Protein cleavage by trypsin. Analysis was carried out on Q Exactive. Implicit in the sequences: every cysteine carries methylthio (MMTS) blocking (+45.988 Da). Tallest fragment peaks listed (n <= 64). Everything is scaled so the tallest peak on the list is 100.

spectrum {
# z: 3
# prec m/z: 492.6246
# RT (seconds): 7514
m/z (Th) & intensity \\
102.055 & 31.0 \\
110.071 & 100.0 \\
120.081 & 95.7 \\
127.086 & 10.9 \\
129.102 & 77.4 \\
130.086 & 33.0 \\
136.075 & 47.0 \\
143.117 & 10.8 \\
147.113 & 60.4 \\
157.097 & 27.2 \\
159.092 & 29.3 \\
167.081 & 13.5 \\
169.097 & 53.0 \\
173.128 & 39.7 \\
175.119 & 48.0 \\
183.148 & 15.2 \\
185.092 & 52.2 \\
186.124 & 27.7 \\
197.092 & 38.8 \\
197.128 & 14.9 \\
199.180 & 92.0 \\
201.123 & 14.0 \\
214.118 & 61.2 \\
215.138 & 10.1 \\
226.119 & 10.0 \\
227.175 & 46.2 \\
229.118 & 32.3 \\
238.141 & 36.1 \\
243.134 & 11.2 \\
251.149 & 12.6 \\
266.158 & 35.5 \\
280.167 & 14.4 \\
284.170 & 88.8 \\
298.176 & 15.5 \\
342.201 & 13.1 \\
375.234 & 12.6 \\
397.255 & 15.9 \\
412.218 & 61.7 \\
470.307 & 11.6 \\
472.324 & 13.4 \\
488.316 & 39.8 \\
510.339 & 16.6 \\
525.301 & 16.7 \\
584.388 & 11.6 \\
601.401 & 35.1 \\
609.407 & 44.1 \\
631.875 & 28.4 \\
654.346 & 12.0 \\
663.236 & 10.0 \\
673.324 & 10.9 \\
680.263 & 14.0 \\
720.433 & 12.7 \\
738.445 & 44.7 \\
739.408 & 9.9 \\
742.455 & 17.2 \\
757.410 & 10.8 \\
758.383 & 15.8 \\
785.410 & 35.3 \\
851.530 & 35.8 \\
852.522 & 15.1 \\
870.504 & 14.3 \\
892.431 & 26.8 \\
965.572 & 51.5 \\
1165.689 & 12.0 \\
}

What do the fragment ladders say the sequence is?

Precursor: m/z 492.6246; charge: 3+; neutral mass: 1474.852 Da.

From a start of water plus a proton (19.018), the y ions read from the C-terminal end:
y1 147.113: +128.095 = K
y2 284.170: +137.057 = H
y3 397.255: +113.085 = L/I
y4 510.339: +113.084 = L/I
y5 609.407: +99.068 = V
y6 738.445: +129.038 = E
y7 851.530: +113.085 = L/I
y8 965.572: +114.042 = N
y10 1165.689: +200.117 = a mass that would fit L/I + S, or T + V
From the last y ion to the whole peptide (MH+): 310.17 = a gap (residues unknown)

These singly charged ions give only part of the sequence: [310.17 Da][200.117 Da]NLEVLLHK. I and L are not distinguished.

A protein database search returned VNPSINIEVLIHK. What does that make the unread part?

VNP accounts for the 310.17 gap (calc. 310.164).
SI accounts for the 200.117 gap (calc. 200.116).
Its calculated mass is 1474.851 Da, and the precursor gives 1474.852.

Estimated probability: 99%
Fragment ions: 102.055 -> imm(E) | 110.071 -> imm(H) | 129.102 -> y(1)-18 | 130.086 -> y(1)-17 | 147.113 -> y(1) | 186.124 -> a(2) | 197.092 -> b(2)-17 | 214.118 -> b(2) | 266.158 -> y(2)-18 | 284.170 -> y(2) | 298.176 -> internal PSI | 342.201 -> internal IEV | 397.255 -> y(3) | 412.218 -> internal NPSI | 510.339 -> y(4) | 525.301 -> internal PSINI | 609.407 -> y(5) | 631.875 -> y(11)^2+ | 654.346 -> internal PSINIE | 720.433 -> y(6)-18 | 738.445 -> y(6) | 851.530 -> y(7) | 965.572 -> y(8) | 1165.689 -> y(10)